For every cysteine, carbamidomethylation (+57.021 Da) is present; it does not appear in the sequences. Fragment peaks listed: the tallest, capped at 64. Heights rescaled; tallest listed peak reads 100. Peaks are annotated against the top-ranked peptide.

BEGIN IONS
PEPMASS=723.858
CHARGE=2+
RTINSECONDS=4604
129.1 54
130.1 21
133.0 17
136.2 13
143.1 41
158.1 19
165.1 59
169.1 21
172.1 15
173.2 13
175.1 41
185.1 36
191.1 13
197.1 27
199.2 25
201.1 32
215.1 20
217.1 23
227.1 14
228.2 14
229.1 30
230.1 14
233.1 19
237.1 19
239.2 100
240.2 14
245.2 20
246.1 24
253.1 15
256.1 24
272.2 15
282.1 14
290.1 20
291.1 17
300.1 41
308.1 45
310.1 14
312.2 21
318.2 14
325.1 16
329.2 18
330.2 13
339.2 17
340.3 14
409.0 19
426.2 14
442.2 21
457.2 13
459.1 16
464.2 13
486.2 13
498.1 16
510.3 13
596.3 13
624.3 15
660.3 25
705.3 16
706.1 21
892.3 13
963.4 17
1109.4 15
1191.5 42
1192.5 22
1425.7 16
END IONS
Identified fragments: 175.1 (y_1 +R), 459.1 (y_5), 310.1 (y_6++ +C), 706.1 (y_7 +S), 892.3 (y_8 +W), 963.4 (y_9 +A), 1191.5 (y_11 +PM), 596.3 (y_11++), 256.1 (b_2 +VR), 158.1 (y_1-NH3), 215.1 (y_2-NH3), 272.2 (y_3-NH3), 329.2 (y_4-NH3), 442.2 (y_5-NH3), 239.2 (b_2-NH3), 228.2 (a_2), 325.1 (a_3), 1192.5 (y_11 13C)
Leading candidate: VRPMAWSCLGGGR
Match confidence: 0.99
Other candidates: none
Mods: only the fixed ones
Backbone bonds with an ion: 7 of 12
From protein: Oxidoreductase YdhF (ydhF, P76187)
Organism: Escherichia coli

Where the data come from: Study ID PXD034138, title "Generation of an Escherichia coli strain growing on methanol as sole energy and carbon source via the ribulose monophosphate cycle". Sample from Escherichia coli. Conditions of this sample: material: cells. The sample was digested using trypsin. Spectrometer: Orbitrap Fusion Lumos. Low-resolution MS/MS; allow 0.5 m/z on fragment masses.